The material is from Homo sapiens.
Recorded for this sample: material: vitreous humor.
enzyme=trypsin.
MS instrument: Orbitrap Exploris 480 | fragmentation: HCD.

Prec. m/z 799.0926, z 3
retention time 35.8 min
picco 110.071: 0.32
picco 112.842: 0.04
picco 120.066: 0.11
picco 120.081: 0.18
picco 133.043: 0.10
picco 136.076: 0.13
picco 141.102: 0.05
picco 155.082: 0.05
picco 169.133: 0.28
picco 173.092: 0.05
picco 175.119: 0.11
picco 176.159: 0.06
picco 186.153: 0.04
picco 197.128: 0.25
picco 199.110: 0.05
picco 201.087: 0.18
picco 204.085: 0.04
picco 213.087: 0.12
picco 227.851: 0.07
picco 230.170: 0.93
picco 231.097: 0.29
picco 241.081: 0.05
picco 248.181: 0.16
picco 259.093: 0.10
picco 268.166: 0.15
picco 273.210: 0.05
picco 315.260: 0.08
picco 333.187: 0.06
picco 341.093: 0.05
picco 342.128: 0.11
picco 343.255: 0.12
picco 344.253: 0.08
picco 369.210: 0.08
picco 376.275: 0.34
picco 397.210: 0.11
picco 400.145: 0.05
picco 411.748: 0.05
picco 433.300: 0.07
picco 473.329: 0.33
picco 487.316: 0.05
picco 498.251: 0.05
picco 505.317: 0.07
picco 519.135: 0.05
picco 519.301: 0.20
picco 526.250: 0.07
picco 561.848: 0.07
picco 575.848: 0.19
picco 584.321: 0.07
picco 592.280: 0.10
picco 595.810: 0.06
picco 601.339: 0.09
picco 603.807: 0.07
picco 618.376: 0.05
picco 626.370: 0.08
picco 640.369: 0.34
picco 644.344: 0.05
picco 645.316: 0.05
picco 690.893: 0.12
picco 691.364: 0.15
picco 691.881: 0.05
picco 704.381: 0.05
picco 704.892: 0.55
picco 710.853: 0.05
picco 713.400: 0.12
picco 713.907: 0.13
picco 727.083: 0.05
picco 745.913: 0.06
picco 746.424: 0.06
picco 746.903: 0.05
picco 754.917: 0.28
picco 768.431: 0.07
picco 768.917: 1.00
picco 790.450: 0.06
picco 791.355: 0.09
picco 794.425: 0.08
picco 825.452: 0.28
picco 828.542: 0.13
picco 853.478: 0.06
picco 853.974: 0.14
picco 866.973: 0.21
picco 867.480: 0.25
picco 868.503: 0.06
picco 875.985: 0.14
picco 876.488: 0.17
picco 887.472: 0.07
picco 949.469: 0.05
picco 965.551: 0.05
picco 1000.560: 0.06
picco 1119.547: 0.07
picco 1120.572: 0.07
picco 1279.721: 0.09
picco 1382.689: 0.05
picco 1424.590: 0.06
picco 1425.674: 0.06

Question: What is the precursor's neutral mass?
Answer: It is 2394.256 Da, since (m/z − 1.00728) × 3 gives that value.

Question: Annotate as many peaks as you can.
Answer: y1 (120.066) | immonium Y (136.076) | cleaved tag (230.170) | y2-H2O (231.097) | internal-PVA (268.166) | a1 (273.210) | internal-PVAE (397.210) | b5++ (519.301) | internal-PVAEE (526.250) | b6++ (575.848) | b7++ (640.369) | y6 (645.316) | b8++ (704.892) | b9++ (768.917) | b10++ (825.452) | b11-H2O++ (866.973) | b11-NH3++ (867.480) | b11++ (875.985) | b11++ isotope (876.488) | b14-H2O++ (1000.560) | b7 (1279.721)

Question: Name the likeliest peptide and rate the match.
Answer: (tmt)-AYK(tmt)SELEEQLTPVAEET (confidence 99%)